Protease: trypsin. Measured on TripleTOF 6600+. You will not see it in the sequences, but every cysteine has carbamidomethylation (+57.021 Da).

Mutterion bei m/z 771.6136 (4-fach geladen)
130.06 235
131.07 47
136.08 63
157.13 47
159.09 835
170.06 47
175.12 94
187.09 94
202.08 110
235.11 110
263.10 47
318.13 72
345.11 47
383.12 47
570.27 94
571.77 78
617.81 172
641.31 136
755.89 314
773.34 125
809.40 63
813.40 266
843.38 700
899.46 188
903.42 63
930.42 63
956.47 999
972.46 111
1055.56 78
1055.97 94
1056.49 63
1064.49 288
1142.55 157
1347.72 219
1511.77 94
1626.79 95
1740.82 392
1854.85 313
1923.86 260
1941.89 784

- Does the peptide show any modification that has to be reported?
  None to report.

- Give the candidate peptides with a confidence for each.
  DFIGHAMALWSNDDYLNEVARPTYER
Conf.: 0.99

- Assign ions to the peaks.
  136.08 → immonium Y
159.09 → immonium W
235.11 → a2
263.10 → b2
570.27 → b5
571.77 → b10^2
617.81 → y10^2
641.31 → b6
755.89 → y12^2
813.40 → y13^2
843.38 → b8
903.42 → y23^3
956.47 → b9
1055.97 → y17-NH3^2
1064.49 → y17^2
1142.55 → b10
1347.72 → y11
1740.82 → y14
1854.85 → y15
1923.86 → y16-H2O
1941.89 → y16

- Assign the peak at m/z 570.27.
  m/z 570.27 = b5; the first 5 residues (DFIGH), charge 1+.